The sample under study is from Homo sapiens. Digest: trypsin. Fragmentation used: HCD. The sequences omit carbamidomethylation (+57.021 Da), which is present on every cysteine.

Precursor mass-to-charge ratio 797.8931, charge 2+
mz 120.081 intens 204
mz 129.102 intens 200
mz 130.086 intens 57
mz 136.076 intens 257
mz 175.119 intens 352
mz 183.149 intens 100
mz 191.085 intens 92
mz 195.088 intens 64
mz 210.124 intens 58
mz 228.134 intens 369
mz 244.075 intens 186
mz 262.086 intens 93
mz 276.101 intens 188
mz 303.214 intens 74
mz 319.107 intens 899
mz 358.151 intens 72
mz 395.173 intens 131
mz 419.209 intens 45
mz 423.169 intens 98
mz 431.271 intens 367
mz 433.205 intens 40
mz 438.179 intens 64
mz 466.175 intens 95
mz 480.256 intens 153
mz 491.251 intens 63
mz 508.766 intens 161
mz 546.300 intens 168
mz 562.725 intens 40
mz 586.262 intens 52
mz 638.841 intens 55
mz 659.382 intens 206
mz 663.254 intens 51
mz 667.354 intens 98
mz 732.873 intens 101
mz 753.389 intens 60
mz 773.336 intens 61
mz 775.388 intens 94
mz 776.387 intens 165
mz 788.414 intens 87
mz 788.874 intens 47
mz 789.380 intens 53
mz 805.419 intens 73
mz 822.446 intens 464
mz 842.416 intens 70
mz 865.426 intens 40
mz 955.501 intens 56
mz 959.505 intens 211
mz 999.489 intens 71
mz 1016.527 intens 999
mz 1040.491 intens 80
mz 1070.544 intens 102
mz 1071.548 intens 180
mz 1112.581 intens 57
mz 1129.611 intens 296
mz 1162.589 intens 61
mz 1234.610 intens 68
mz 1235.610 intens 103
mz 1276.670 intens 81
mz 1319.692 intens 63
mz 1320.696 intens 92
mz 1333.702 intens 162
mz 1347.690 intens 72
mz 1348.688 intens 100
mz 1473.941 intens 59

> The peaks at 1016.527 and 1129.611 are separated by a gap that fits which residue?
A residue mass of 113.084, that of leucine or isoleucine (L/I), matches the observed gap of 113.084.

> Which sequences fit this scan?
(carb)-SMGFIGHYLDQKR 99%

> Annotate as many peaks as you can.
y_1 175.119, y_2 303.214, y_3 431.271, y_4 546.300, y_5 659.382, y_6 822.446, y_7 959.505, y_7(2+) 480.256, y_8 1016.527, y_8(2+) 508.766, y_9 1129.611, y_10 1276.670, y_10(2+) 638.841, y_11 1333.702, y_11(2+) 667.354, y_12(2+) 732.873, b_2 262.086, b_3 319.107, b_4 466.175, b_7 773.336, y_6-17 805.419, y_9-17 1112.581, b_2-18 244.075, a_4 438.179, precursor-17(2+) 789.380, int(GH) 195.088, int(GHY) 358.151, Imm-F 120.081, Imm-Y 136.076

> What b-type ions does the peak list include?
b2, b3, b4 and b7.

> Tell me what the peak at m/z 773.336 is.
Ion b_7 is the peak at m/z 773.336: the first 7 residues (SMGFIGH), charge 1+.